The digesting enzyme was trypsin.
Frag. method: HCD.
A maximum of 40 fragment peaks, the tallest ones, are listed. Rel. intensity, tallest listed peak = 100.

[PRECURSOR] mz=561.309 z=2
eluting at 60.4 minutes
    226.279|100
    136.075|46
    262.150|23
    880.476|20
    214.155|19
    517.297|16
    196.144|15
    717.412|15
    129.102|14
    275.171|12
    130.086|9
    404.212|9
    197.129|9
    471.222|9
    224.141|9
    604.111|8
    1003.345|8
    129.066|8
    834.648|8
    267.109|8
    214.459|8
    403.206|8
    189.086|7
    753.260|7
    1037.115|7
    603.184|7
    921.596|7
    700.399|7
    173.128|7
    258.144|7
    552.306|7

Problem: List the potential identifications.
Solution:
1) QLYTVLEQK (confidence 90%)

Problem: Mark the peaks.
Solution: Imm-Y at 136.075; y7 at 880.476; a2 at 214.155; y4 at 517.297; y6 at 717.412; y1-18 at 129.102; y2 at 275.171; y1-17 at 130.086; y3 at 404.212; b2-18 at 224.141; b6-18 at 700.399; y2-17 at 258.144; precursor-18(2+) at 552.306

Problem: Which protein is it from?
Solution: PSP proline-rich domain-containing protein (CHLRE_12g514450v5, A0A2K3D3M7, Chlamydomonas reinhardtii), residues 532 to 540.

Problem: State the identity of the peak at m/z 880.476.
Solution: m/z 880.476, ion y7, the last 7 residues (YTVLEQK), charge 1+.

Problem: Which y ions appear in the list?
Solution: y2, y3, y4, y6 and y7.

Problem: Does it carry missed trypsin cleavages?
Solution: It has none.